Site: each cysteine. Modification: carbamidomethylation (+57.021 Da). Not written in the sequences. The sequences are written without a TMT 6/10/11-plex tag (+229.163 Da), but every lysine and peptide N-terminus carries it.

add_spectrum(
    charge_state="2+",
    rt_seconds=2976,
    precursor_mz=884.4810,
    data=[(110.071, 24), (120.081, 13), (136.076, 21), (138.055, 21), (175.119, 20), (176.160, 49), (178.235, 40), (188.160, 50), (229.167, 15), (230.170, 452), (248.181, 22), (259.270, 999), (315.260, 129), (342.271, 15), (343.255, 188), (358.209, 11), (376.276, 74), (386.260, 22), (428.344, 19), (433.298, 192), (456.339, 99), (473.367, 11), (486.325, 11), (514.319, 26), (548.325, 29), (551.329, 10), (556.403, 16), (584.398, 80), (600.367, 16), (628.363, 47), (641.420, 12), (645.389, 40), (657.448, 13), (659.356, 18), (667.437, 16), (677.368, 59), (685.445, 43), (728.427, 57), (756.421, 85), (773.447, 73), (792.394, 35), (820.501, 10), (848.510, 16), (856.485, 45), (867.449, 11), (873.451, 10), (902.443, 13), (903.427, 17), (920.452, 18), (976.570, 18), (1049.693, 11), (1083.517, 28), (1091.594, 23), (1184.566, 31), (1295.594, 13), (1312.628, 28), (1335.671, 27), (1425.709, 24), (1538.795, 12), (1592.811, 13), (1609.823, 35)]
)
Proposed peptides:
  IIQTYQDEN[Deamidated]GK (very high, 99%)
Mods: deamidation on N9 | Theoretical neutral mass: 1766.9456 Da | Explained intensity: 49% | Bond coverage: 10 of 10 | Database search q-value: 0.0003 | From protein: Glutamine--fructose-6-phosphate aminotransferase [isomerizing] (glmS, P0CI73) | Observed mass: 1766.947 Da | Residues the ladder does not order: none
Labelled peaks: 136.076 imm. Y, 230.170 intact tag, 315.260 a1, 343.255 b1, 376.276 y1, 428.344 a2, 433.298 y2, 456.339 b2, 548.325 y3, 556.403 a3, 584.398 b3, 657.448 a4, 659.356 y4-H2O, 667.437 b4-H2O, 677.368 y4, 685.445 b4, 792.394 y5, 848.510 b5, 902.443 y6-H2O, 903.427 y6-NH3, 920.452 y6, 976.570 b6, 1083.517 y7, 1091.594 b7, 1184.566 y8, 1295.594 y9-NH3, 1312.628 y9, 1335.671 b9, 1425.709 y10

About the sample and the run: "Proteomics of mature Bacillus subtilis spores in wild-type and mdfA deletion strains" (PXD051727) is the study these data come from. Material from Bacillus subtilis PY79 was analysed. Recorded for this sample: strain: PY79; material: mature spores; extract: high pH reversed-phase peptide fraction; fraction: 2. Cleavage enzyme: trypsin. These spectra were measured on Orbitrap Fusion.